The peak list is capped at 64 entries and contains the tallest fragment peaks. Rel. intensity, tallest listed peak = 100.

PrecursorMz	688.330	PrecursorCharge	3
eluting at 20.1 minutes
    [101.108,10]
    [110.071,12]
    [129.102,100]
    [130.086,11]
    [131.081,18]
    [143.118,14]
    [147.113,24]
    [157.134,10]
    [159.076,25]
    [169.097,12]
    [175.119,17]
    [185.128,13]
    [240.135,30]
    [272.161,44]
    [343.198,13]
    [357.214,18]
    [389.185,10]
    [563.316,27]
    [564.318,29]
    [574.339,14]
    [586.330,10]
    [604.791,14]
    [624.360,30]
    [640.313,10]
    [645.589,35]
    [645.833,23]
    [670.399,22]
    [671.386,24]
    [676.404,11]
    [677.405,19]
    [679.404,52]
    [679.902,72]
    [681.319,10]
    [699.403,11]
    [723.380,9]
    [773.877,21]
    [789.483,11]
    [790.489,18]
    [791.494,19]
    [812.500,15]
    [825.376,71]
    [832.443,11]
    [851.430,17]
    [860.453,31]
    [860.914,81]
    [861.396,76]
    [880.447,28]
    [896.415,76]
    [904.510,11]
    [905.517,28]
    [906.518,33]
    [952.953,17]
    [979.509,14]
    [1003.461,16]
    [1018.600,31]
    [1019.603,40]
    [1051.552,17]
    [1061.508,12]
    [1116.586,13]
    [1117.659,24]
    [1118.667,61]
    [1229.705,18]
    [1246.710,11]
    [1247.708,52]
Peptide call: SALAACGAQC(pam)HVAKNNFMR [0.70]
Identified fragments:
175.119 → y1+
681.319 → y5+
880.447 → y7+
979.509 → y8+
773.877 → y13++
825.376 → y14++
896.415 → y16++
952.953 → y17++
159.076 → b2+
272.161 → b3+
343.198 → b4+
131.081 → a2+
101.108 → Imm-K
110.071 → Imm-H

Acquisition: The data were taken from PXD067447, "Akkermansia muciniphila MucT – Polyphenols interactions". Biological source: Akkermansia muciniphila ATCC BAA-835. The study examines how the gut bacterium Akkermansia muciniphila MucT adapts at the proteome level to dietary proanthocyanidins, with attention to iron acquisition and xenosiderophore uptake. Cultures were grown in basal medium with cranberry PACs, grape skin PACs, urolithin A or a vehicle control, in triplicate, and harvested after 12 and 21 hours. Conditions of this sample: strain: MucT (ATCC BAA-835); material: cells; medium: basal medium; treatment: vehicle control; time: 12 h. Digestion of the proteins employed trypsin. Fragmentation: HCD; instrument: Orbitrap Exploris 480.